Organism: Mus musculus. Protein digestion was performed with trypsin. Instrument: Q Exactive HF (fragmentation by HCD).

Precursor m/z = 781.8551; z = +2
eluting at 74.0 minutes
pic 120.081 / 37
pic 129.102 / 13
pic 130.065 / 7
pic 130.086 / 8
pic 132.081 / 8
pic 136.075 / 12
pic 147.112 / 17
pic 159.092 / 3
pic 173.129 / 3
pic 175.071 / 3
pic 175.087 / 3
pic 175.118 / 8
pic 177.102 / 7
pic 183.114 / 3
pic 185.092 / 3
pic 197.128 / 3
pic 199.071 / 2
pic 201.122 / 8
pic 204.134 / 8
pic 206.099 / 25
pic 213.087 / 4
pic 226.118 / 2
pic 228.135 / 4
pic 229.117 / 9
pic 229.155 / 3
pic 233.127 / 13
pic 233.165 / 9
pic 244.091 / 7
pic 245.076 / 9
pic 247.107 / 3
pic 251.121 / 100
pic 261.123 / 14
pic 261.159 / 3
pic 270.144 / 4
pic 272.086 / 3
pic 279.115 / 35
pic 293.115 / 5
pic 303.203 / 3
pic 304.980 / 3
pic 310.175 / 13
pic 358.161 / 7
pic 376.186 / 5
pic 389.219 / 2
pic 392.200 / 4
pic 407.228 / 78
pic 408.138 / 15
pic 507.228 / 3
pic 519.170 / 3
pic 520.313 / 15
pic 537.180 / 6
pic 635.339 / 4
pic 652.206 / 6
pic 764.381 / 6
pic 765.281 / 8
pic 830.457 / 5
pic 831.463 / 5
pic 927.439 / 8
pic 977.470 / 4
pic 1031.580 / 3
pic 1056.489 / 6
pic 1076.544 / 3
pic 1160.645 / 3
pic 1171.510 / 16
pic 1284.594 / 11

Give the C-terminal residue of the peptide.
Lysine, symbol K.

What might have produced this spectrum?
  MFLDEYEDIPYK	near certain

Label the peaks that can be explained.
147.112 is y1, 310.175 is y2, 407.228 is y3, 520.313 is y4, 635.339 is y5, 764.381 is y6, 927.439 is y7, 1056.489 is y8, 1171.510 is y9, 1284.594 is y10, 279.115 is b2, 392.200 is b3, 507.228 is b4, 129.102 is y1-H2O, 130.086 is y1-NH3, 389.219 is y3-H2O, 251.121 is a2, 201.122 is int. LD-CO, 229.117 is int. LD, 233.127 is int. PY-CO, 233.165 is int. FL-CO, 245.076 is int. DE, 261.123 is int. PY, 261.159 is int. FL, 293.115 is int. EY, 358.161 is int. LDE, 376.186 is int. FLD, 408.138 is int. DEY, 537.180 is int. DEYE, 120.081 is immonium F, 136.075 is immonium Y